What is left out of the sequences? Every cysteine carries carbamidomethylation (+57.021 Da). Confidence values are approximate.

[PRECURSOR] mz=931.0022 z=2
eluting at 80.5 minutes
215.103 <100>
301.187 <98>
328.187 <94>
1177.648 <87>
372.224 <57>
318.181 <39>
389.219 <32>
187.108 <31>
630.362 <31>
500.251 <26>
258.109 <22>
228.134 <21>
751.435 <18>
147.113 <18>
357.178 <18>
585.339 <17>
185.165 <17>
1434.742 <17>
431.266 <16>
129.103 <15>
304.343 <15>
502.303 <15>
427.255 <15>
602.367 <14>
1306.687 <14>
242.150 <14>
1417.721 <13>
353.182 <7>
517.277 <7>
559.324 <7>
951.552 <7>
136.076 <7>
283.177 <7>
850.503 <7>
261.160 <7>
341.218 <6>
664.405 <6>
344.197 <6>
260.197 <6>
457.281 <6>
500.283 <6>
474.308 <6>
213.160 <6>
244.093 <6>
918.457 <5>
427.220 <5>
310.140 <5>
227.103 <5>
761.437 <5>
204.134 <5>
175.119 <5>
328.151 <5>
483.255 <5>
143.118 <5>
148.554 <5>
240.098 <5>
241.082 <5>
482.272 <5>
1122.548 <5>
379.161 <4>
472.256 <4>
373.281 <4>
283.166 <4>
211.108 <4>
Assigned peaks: 129.103 (y1-H2O) | 136.076 (imm(Y)) | 147.113 (y1) | 185.165 (VL-CO internal) | 187.108 (a2) | 213.160 (VL internal) | 215.103 (b2) | 227.103 (EP internal) | 228.134 (VQ internal) | 240.098 (QE-H2O internal) | 242.150 (QL internal) | 258.109 (QE internal) | 260.197 (y2) | 310.140 (PET-H2O internal) | 328.151 (PET internal) | 328.187 (b3) | 341.218 (LVQ internal) | 357.178 (VQE internal) | 373.281 (y3) | 379.161 (SYQ internal) | 427.220 (PETV internal) | 427.255 (b4) | 664.405 (y5) | 751.435 (y6) | 850.503 (y7) | 951.552 (y8) | 1177.648 (y10) | 1306.687 (y11) | 1417.721 (y12-NH3) | 1434.742 (y12)
Match: DVLVQEPETVSYQLLK, probability 99%
Modifications: none; Elemental formula: C84H137N19O28; Calculated monoisotopic mass: 1859.9880 Da; Mass error: +1.0 ppm; Intensity explained: 55%; Observed mass: 1859.990 Da

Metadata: Proteolysis: trypsin. Which instrument? Q Exactive.